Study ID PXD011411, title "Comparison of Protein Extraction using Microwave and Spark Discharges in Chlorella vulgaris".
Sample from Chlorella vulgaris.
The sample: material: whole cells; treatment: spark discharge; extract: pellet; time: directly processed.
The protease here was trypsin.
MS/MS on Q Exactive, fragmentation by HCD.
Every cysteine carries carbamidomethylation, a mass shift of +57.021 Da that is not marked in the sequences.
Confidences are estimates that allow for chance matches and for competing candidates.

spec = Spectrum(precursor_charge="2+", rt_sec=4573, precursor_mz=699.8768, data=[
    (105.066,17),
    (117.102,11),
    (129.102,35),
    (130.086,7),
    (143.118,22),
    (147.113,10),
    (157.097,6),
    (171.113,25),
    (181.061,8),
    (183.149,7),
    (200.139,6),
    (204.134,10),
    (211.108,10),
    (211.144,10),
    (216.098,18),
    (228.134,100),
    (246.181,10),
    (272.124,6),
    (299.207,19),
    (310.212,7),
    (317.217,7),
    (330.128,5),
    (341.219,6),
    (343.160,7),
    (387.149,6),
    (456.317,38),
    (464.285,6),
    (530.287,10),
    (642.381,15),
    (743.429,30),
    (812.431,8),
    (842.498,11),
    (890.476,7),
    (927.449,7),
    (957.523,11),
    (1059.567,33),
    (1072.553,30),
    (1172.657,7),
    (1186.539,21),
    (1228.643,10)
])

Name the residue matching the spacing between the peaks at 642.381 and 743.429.
The gap equals 101.048 and corresponds to threonine (T), which has a residue mass of 101.048.

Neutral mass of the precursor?
1397.739 Da; that is (m/z − 1.00728) times 2.

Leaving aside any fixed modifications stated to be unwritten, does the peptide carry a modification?
No, nothing to report.

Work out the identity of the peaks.
m/z 228.13: b3
m/z 456.32: y4
m/z 129.10: y1-H2O
m/z 743.43: y7
m/z 1072.55: y10
m/z 171.11: b2
m/z 143.12: a2
m/z 642.38: y6
m/z 957.52: y9
m/z 842.50: y8
m/z 211.14: internal-PL
m/z 147.11: y1
m/z 1228.64: y12
m/z 246.18: y2
m/z 310.21: internal-PLV
m/z 343.16: internal-AGVD
m/z 130.09: y1-NH3
m/z 183.15: internal-PL-CO
m/z 157.10: internal-GV
m/z 387.15: internal-GVDD
m/z 200.14: a3
m/z 272.12: internal-GVD
m/z 330.13: internal-VDD

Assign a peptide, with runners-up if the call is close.
- VAGVDDVTGEPLVK - very strong, 99%